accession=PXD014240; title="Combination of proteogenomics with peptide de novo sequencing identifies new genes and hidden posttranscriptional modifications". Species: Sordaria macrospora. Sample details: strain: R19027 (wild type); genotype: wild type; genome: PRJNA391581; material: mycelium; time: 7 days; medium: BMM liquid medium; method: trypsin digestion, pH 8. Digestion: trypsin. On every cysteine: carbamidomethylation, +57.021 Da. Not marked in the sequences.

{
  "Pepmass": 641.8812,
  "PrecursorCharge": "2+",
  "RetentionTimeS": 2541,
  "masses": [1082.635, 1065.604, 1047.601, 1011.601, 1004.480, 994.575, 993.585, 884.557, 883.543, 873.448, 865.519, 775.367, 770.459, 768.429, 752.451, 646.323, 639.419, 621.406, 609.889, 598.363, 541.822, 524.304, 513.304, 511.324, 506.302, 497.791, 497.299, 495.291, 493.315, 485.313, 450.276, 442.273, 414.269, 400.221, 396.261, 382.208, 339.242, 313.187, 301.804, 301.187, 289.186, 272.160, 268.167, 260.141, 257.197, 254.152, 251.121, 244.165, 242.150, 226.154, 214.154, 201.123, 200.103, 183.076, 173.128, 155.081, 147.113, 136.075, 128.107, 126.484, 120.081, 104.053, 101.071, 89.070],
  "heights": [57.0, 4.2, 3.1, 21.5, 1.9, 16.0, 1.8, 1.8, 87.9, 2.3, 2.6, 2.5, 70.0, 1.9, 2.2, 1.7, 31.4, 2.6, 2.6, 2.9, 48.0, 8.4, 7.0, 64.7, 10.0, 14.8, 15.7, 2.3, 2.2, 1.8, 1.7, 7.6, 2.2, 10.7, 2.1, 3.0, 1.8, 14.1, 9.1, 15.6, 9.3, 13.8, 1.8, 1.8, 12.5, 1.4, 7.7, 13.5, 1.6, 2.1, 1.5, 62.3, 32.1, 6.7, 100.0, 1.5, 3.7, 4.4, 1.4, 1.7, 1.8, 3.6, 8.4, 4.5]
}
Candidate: SIAQLMKPLGPK (99%)
PTMs: none
Molecular formula: C58H103N15O15S
Bonds covered: 11 of 11
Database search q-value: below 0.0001
Protein's organism: Sordaria macrospora
Order not shown by the fragments: none
Labelled peaks: 101.071 imm. Q, 104.053 imm. M, 147.113 y1+, 155.081 internal-GP, 173.128 a2+, 200.103 internal-AQ, 201.123 b2+, 214.154 internal-QL-CO, 226.154 y2-H2O+, 242.150 internal-QL, 244.165 y2+, 254.152 b3-H2O+, 260.141 internal-MK, 268.167 internal-PLG, 272.160 b3+, 301.187 y3+, 313.187 internal-IAQ, 382.208 b4-H2O+, 396.261 y4-H2O+, 400.221 b4+, 414.269 y4+, 442.273 y8++, 495.291 b5-H2O+, 497.791 y9-NH3++, 506.302 y9++, 511.324 y5+, 513.304 b5+, 541.822 y10++, 598.363 y11++, 639.419 y6+, 770.459 y7+, 883.543 y8+, 994.575 y9-NH3+, 1011.601 y9+, 1065.604 y10-NH3+, 1082.635 y10+